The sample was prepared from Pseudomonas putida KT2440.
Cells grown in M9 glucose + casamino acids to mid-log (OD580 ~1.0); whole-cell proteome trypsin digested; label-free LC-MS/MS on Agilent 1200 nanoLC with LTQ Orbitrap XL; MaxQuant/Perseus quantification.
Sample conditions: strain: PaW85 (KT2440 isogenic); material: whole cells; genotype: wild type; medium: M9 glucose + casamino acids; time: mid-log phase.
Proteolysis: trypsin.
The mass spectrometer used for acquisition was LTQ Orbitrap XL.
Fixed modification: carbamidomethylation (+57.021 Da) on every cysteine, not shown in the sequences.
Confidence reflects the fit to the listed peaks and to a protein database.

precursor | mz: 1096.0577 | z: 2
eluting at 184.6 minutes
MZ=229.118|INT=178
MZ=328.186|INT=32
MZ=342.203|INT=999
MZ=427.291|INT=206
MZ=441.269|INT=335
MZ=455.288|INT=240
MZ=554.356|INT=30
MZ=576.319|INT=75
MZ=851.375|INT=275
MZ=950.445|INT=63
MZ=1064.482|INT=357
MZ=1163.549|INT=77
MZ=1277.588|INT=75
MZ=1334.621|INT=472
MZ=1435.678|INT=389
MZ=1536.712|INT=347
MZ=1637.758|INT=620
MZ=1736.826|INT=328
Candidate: IDLIVTTTGNVNVCDANMLK
Match probability: 99%
Theoretical neutral mass: 2190.1024 Da
Precursor error: -0.7 ppm
Share of listed intensity explained: 99%
Bond coverage: 13 of 19
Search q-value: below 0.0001
Measured neutral mass: 2190.101 Da
Stretches of unproven order: I1-D2, C14-D15, A16-K20
Assignments: 576.32 -> y(5); 851.38 -> y(7); 950.45 -> y(8); 1064.48 -> y(9); 1163.55 -> y(10); 1277.59 -> y(11); 1334.62 -> y(12); 1435.68 -> y(13); 1536.71 -> y(14); 1637.76 -> y(15); 1736.83 -> y(16); 229.12 -> b(2); 342.20 -> b(3); 455.29 -> b(4); 554.36 -> b(5); 427.29 -> a(4); 441.27 -> int DLIV